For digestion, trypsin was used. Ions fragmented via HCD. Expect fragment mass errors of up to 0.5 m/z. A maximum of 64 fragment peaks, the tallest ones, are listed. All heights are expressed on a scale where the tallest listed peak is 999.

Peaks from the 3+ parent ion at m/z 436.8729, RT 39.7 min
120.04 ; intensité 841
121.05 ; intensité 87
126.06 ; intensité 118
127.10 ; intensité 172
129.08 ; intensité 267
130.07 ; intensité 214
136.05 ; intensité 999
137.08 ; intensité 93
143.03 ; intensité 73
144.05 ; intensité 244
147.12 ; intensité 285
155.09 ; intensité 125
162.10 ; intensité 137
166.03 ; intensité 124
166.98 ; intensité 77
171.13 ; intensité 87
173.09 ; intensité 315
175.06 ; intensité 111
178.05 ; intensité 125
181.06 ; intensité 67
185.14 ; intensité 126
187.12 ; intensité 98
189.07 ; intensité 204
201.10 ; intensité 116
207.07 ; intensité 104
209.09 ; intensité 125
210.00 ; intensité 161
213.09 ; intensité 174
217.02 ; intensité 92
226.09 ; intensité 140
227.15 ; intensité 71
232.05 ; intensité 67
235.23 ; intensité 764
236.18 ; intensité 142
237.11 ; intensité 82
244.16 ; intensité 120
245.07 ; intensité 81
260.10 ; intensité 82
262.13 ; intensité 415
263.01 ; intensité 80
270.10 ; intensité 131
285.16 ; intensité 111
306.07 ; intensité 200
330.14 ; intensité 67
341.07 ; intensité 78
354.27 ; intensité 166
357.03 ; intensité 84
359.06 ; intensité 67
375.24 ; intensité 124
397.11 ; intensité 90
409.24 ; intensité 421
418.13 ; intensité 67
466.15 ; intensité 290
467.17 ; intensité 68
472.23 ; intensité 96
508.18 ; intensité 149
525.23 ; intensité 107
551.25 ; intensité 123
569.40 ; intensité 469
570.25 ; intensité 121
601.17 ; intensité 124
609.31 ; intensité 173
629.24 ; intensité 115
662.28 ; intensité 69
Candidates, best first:
1. PHAC[Carbamidomethyl]YATVFDK | 99%
Modified residues: carbamidomethylation on C4
Calculated monoisotopic mass: 1307.5969 Da
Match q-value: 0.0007
Cleavage: one end was not made by the enzyme
Stretches of unproven order: P1-H2, A3-C4
Peak labels: imm F at 120.04; y1-18 at 129.08; imm Y at 136.05; y1 at 147.12; a2 at 207.07; b2 at 235.23; y2-18 at 244.16; y2 at 262.13; b3 or b5-18^2 at 306.07; y3 at 409.24; b4 at 466.15; b4+i at 467.17; y4 at 508.18; y5 at 609.31; b5 at 629.24; y6-18 at 662.28